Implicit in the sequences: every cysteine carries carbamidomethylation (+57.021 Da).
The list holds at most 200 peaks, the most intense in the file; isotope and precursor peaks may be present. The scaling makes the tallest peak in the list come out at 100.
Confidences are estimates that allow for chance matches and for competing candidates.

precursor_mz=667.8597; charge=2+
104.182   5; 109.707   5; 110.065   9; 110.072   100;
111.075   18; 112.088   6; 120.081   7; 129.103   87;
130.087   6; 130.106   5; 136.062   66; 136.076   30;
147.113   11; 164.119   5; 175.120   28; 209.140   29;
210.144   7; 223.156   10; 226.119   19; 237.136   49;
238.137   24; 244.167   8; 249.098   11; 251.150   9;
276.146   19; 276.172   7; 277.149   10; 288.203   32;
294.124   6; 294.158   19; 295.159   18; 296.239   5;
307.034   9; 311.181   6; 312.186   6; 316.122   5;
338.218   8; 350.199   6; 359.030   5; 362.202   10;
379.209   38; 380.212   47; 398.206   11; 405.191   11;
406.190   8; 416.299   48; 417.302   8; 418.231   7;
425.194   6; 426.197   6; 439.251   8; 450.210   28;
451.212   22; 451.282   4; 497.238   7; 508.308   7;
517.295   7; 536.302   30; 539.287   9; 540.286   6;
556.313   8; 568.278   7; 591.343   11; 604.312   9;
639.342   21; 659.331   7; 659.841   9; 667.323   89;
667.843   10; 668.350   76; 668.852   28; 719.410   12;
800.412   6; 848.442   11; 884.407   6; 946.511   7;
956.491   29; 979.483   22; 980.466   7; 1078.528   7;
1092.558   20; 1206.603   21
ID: KNLMETSDIRK [very strong, 99%]
Formula: C55H99N17O19S | Monoisotopic mass: 1333.7024 Da | Bonds covered: 7 of 10 | Taxon: Neurospora crassa | Order not shown by the fragments: T6-D8, I9-R10
Interpreted peaks: 112.088 R-NH3 immonium, 129.103 y1-H2O+, 130.087 y1-NH3+, 130.106 y1-H2O+ isotope, 147.113 y1+, 226.119 b2-NH3+, 338.218 b3-H2O+, 416.299 y3+, 417.302 y3+ isotope, 659.331 precursor-NH3++, 719.410 y6+, 848.442 y7+, 979.483 y8+, 1092.558 y9+, 1206.603 y10+

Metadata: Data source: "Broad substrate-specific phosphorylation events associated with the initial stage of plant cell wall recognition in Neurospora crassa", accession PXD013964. The sample was sourced from Neurospora crassa. Conditions of this sample: strain: FGSC 2489; genotype: wild type; medium: Vogel's salts, pre-grown on 2% sucrose; treatment: D-xylose; dose: 2 mM; time: 2 minute. Proteins were digested with trypsin. Analysis was carried out on Q Exactive.